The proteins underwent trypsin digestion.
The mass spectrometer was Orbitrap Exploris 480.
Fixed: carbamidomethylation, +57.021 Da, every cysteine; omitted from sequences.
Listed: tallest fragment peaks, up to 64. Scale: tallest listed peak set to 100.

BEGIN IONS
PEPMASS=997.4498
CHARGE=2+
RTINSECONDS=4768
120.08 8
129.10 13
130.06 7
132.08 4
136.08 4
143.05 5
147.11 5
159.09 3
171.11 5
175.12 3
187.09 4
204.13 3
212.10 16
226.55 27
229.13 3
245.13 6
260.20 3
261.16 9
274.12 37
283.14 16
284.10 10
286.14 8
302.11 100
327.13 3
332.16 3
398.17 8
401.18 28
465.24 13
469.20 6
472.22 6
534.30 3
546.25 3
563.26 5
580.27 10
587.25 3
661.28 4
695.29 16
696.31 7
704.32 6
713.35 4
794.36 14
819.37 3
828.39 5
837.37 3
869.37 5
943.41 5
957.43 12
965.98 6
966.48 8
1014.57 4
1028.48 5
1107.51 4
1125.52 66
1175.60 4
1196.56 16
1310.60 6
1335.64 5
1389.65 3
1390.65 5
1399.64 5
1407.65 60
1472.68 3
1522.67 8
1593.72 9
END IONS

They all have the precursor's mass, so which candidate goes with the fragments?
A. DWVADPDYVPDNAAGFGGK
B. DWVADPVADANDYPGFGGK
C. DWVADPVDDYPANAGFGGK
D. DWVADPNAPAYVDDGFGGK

D

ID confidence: 99%
Explained peaks:
* 120.08 = imm. F
* 129.10 = y1-H2O
* 136.08 = imm. Y
* 147.11 = y1
* 159.09 = imm. W
* 171.11 = internal-VA
* 204.13 = y2
* 212.10 = internal-PN
* 261.16 = y3
* 274.12 = a2
* 283.14 = internal-PNA
* 284.10 = b2-H2O
* 286.14 = internal-VAD
* 302.11 = b2
* 327.13 = internal-DPN
* 332.16 = internal-PAY
* 398.17 = internal-ADPN
* 401.18 = b3
* 465.24 = y5
* 472.22 = b4
* 546.25 = internal-PAYVD
* 563.26 = y11^2
* 580.27 = y6
* 587.25 = b5
* 661.28 = internal-PAYVDD
* 695.29 = y7
* 704.32 = y14^2
* 794.36 = y8
* 869.37 = b8
* 957.43 = y9
* 1028.48 = y10
* 1107.51 = y11-H2O
* 1125.52 = y11
* 1196.56 = y12
* 1310.60 = y13
* 1389.65 = y14-H2O
* 1407.65 = y14
* 1522.67 = y15
* 1593.72 = y16